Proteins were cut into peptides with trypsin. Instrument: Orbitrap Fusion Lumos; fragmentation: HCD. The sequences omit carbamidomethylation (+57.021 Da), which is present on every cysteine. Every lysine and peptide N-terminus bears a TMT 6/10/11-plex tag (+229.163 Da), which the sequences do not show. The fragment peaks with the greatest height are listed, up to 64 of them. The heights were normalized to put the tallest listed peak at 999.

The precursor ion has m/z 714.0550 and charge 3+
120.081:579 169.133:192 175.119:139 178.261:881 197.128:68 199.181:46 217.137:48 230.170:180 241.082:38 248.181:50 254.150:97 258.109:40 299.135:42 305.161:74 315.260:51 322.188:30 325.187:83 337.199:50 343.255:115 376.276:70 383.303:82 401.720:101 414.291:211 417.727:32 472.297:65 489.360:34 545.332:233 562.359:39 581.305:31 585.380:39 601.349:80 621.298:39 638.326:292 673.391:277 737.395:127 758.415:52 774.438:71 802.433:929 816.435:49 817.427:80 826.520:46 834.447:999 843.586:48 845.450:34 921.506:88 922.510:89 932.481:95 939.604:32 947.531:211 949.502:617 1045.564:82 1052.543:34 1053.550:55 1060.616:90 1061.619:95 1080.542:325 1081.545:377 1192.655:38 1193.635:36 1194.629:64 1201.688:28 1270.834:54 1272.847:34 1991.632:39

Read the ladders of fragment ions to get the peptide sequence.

Precursor neutral mass is 2139.143 Da (m/z 714.0550, charge state 3+).

y series, read from the C-terminus, starting from water plus a proton (19.018):
y1 175.119: +156.101 = R
y2 322.188: +147.069 = F
y(n) 581.305: +259.117 = tentatively C(+57.02) + V, or M + Q, order unknown
y(n) 638.326: +57.021 = G
y(n) 737.395: +99.069 = V
y(n) 834.447: +97.052 = P
y(n) 947.531: +113.084 = L/I
y(n) 1060.616: +113.085 = L/I
Last y ion to MH+: 1079.53 = residues not identified by this step

Reading the b ions from the N-terminus, with a proton (1.007) as the start:
b1 343.255: +342.248 = L/I with the terminal +229.16
b2 414.291: +71.036 = A
b3 545.332: +131.041 = M
b4 673.391: +128.059 = Q
b5 802.433: +129.042 = E
b6 949.502: +147.069 = F
b7 1080.542: +131.040 = M
b8 1193.635: +113.093 = L/I

So far the sequence reads LAMQEFMLLPVG<259.117>FR, with masses in place of the unread parts. Mass does not tell L from I, so L stands for either.

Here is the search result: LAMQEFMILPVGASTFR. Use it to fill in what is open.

259.117: AST, 259.117 by calculation
The whole peptide comes to 2139.142 Da, against 2139.143 measured.

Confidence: confident, 99%
Identified fragments:
120.081,imm F
169.133,PV-CO internal
175.119,y1
197.128,PV internal
230.170,tag ion
254.150,PVG internal
258.109,QE internal
305.161,y2-NH3
315.260,a1
322.188,y2
325.187,PVGA internal
343.255,b1
414.291,b2
417.727,y8²⁺
545.332,b3
581.305,y5
621.298,y6-NH3
638.326,y6
673.391,b4
737.395,y7
774.438,a5
802.433,b5
816.435,y8-H2O
817.427,y8-NH3
834.447,y8
921.506,a6
922.510,a6 13C
932.481,b6-NH3
947.531,y9
949.502,b6
1052.543,a7
1060.616,y10
1061.619,y10 13C
1080.542,b7
1081.545,b7 13C
1193.635,b8